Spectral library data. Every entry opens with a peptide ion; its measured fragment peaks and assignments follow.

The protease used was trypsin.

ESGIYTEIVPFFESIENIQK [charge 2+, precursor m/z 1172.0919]
#1 256.0925;16 b3-H2O
#2 258.1444;22 y2-NH3
#3 274.1028;39 b3
#4 275.1700;13 y2
#5 281.1126;11
#6 299.1232;44
#7 341.1816;64
#8 344.1814;22 int TEI
#9 359.1921;39 a4
#10 369.1774;45 b4-H2O
#11 376.1484;21 int YTE-H2O
#12 387.1889;42 b4
#13 392.1995;15 int PFF
#14 394.1591;33 int YTE
#15 421.2069;13 int SGIY
#16 470.2238;15
#17 489.2329;10
#18 502.2975;39 y4
#19 504.2406;20
#20 507.2442;20 int IYTE
#21 521.2443;75 int PFFE
#22 532.2393;33 b5-H2O
#23 550.2478;16 b5
#24 590.2651;13
#25 615.2772;42
#26 631.3403;76 y5
#27 633.2870;81 b6-H2O
#28 651.2999;27 b6
#29 703.3455;21
#30 744.3168;60
#31 744.4302;13 y6
#32 762.3256;69 b7-H2O
#33 764.3781;12
#34 780.3408;67 b7
#35 831.4590;42 y7
#36 832.4485;15 y7 isotope
#37 850.3997;29
#38 875.4116;52 b8-H2O
#39 893.4241;40 b8
#40 960.5038;24 y8
#41 964.4418;53
#42 974.4814;21 b9-H2O
#43 992.4828;13 b9
#44 1077.5236;101
#45 1107.5676;31 y9
#46 1176.5973;15
#47 1205.5757;10
#48 1254.6433;16 y10
#49 1333.6733;11 y11-H2O
#50 1334.6602;64 y11-NH3
#51 1351.6877;1000 y11
#52 1354.7094;11
#53 1450.7527;223 y12
#54 1452.7444;30
#55 1563.8317;93 y13
#56 1565.8429;12
#57 1591.8608;14
#58 1592.3357;20
#59 1692.8885;52 y14
#60 1793.9271;78 y15
#61 1795.9135;18
#62 1956.9860;21 y16
#63 1958.0333;25
#64 1958.9733;17
Est. probability: 99%

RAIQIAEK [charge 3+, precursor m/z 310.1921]
#1 84.0473;160
#2 84.0823;160 K-NH3 immonium
#3 84.0991;52
#4 86.1013;263
#5 86.1193;103
#6 86.1468;52
#7 87.0594;52
#8 102.0954;52
#9 103.0543;52
#10 106.0320;103
#11 110.0742;423
#12 115.0833;52
#13 120.0817;103
#14 129.0617;52
#15 129.1002;160 y1-H2O
#16 130.0897;103
#17 130.1074;52
#18 136.0763;263
#19 136.0927;103
#20 147.1104;211 y1
#21 147.1275;52
#22 157.0625;211
#23 157.1014;52
#24 157.1138;103
#25 158.0898;103
#26 166.0578;52
#27 173.1098;52
#28 184.0736;52
#29 185.0531;103
#30 185.0915;52
#31 197.1294;52
#32 200.1582;160
#33 201.0835;103
#34 202.0812;160
#35 202.1012;52
#36 204.1364;52
#37 207.0355;314
#38 209.1402;52
#39 212.0581;52
#40 212.1074;52
#41 212.1197;52
#42 213.0867;160
#43 215.0811;52
#44 215.0935;52
#45 216.1357;52
#46 217.1304;52
#47 221.0863;789
#48 221.1136;103
#49 226.1142;103
#50 228.1429;263 b2
#51 230.0758;103
#52 235.1416;103 b4++
#53 235.6525;160
#54 240.1269;103
#55 241.1162;103
#56 244.1824;103
#57 245.1204;160
#58 245.1381;103
#59 245.1668;103
#60 249.0952;103
#61 249.1553;314
#62 258.1451;211 y2-H2O
#63 262.1373;320
#64 267.1553;206
#65 276.1567;263 y2
#66 277.1532;314
#67 285.1331;474
#68 332.1241;206
#69 341.2454;314
#70 342.2223;211
#71 345.2225;526
#72 347.1844;1000 y3
#73 358.2575;423
#74 359.1935;789
#75 383.2787;417
#76 391.2310;526
#77 396.7084;160
#78 414.2084;314
#79 415.1920;366
#80 433.2045;423
#81 435.2215;417
#82 458.2845;314
#83 458.3026;263
#84 460.2697;583 y4
#85 469.2784;211 b4
#86 470.2902;366
#87 487.3164;526
#88 506.2708;366
#89 507.2550;206
#90 518.2573;103
#91 541.2541;206
#92 543.2766;366
#93 557.2741;211
#94 571.2678;103
#95 571.3087;474 y5-NH3
#96 575.2884;417
#97 620.2951;784
#98 621.3720;629
#99 782.3447;206
#100 800.3448;103
Est. probability: 98%

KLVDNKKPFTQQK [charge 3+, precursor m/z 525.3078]
#1 84.0847;769
#2 110.0666;192
#3 129.1016;769 y1-H2O
#4 145.0908;192
#5 169.0897;192
#6 217.1281;385
#7 226.1181;192
#8 230.1075;192
#9 243.1337;192
#10 267.1024;192
#11 275.1644;192 y2
#12 306.2137;192
#13 341.2619;192 b3
#14 371.2354;192 int NKK
#15 374.6988;577 y6++
#16 374.7152;192
#17 386.1855;385 y3-NH3
#18 388.1490;192
#19 395.1608;192
#20 413.7696;385 b7++
#21 425.1787;192
#22 434.1990;192
#23 453.2262;192
#24 456.1447;192
#25 456.2773;385 b4
#26 458.2627;192
#27 477.1817;192
#28 486.2898;385
#29 487.2580;192 y4-NH3
#30 487.6194;192
#31 499.1971;192
#32 504.2695;577 y4
#33 513.9708;192
#34 520.6686;192
#35 523.5768;385
#36 523.6091;192
#37 536.3620;192
#38 551.3172;192 y9-NH3++
#39 553.2803;192 b5-NH3
#40 572.6202;192
#41 574.2928;192
#42 578.2152;192
#43 585.3180;192
#44 603.2872;192
#45 605.3025;192
#46 616.3432;192
#47 651.3275;192 y5
#48 651.3671;385
#49 659.3682;192
#50 664.3486;192
#51 666.8531;385 y11++
#52 667.3707;385
#53 667.3889;577
#54 698.3972;385
#55 698.4345;192 b6
#56 705.9012;192 b12-NH3++
#57 709.2718;192
#58 712.3491;192
#59 715.3914;192
#60 723.3958;385 y12++
#61 748.4016;1000 y6
#62 748.4324;385
#63 749.3842;577
#64 749.4171;769 y6 isotope
#65 760.3613;192
#66 773.2866;192
#67 775.3166;192
#68 827.5219;192
#69 828.5085;192
#70 866.3368;385
#71 877.5364;192
#72 889.5779;192
#73 1118.6147;192 y9
#74 1446.8267;577
Est. probability: 99%